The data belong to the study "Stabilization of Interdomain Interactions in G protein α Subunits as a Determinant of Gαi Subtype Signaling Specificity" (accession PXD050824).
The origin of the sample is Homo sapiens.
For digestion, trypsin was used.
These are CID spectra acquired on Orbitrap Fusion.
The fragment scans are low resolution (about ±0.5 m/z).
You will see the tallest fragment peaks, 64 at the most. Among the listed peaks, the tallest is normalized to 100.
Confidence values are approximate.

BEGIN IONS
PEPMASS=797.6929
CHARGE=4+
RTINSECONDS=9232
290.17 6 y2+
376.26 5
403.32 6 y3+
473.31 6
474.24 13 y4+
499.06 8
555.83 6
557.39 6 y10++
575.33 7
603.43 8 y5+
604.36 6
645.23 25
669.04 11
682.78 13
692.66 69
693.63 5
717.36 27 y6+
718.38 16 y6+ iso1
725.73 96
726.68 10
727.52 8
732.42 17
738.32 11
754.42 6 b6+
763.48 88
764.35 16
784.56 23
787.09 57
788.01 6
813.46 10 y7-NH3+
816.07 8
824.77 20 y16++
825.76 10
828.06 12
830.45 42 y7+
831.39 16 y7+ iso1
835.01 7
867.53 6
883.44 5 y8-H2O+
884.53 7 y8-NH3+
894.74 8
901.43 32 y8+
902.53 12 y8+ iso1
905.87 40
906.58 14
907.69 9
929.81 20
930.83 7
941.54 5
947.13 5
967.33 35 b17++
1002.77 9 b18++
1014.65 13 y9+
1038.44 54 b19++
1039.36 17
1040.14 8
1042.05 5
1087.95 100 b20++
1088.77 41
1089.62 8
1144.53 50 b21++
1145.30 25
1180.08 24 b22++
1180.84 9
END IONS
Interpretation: [+229.1629]-IGGILANELSVDEAALHAAVIAINEAIDR
Match confidence: 0.99
Calculated monoisotopic mass: 3186.7451 Da
Mass error: -0.8 ppm
Bond coverage: 13 of 28
From protein: Ras GTPase-activating-like protein IQGAP1 (IQGAP1, P46940)
Neutral mass: 3186.742 Da